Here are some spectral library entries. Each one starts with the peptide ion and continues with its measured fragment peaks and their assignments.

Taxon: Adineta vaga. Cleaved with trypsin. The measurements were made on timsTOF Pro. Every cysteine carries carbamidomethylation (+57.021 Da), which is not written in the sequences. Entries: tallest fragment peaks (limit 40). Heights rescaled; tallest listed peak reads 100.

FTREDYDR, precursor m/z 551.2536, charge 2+
{373.121, 1}
{388.205, 1} "b3-NH3"
{453.211, 4} "y3"
{522.714, 2}
{528.735, 1}
{533.738, 1}
{548.240, 1}
{568.232, 1} "y4"
{620.293, 1}
{649.294, 8} "b5"
{679.271, 2} "y5-H2O"
{697.273, 3} "y5"
{780.316, 1}
{798.362, 1}
{812.352, 2} "b6"
{836.353, 5} "y6-NH3"
{853.383, 3} "y6"
{855.403, 2}
{927.391, 5} "b7"
{937.403, 3} "y7-NH3"
{945.389, 2}
{1022.435, 2}
{1057.477, 3}
{1083.484, 3}
{1085.458, 3}
{1101.498, 100} "prec"
{1650.310, 1}
{1653.521, 1}
{1656.873, 3}
{3308.170, 1}
{4409.859, 2}
{4414.676, 2}
Conf.: almost certain, 99%

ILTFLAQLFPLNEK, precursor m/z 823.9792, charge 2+
{310.210, 8} "b3-H2O"
{328.225, 13} "b3"
{362.208, 11} "internal LTF"
{390.200, 13} "y3"
{429.289, 7}
{447.299, 10} "a4"
{457.285, 17} "b4-H2O"
{472.251, 6}
{475.293, 23} "b4"
{528.320, 7}
{546.331, 17}
{560.383, 10} "a5"
{570.364, 7} "b5-H2O"
{573.342, 6}
{583.309, 10} "y5-NH3"
{588.377, 10} "b5"
{600.336, 100} "y5"
{601.303, 6}
{641.404, 11} "b6-H2O"
{656.371, 9}
{659.411, 11} "b6"
{674.385, 11}
{747.405, 71} "y6"
{769.453, 10}
{787.472, 24} "b7"
{860.491, 34} "y7"
{882.545, 8} "b8-H2O"
{900.554, 21} "b8"
{971.523, 15} "y8-NH3"
{988.549, 39} "y8"
{1029.617, 8} "b9-H2O"
{1042.554, 8} "y9-NH3"
{1059.584, 64} "y9"
{1155.648, 10} "y10-NH3"
{1172.670, 22} "y10"
{1319.739, 11} "y11"
{1420.781, 17} "y12"
{1628.939, 15}
{1645.947, 11}
{5000.000, 11}
Conf.: almost certain, 99%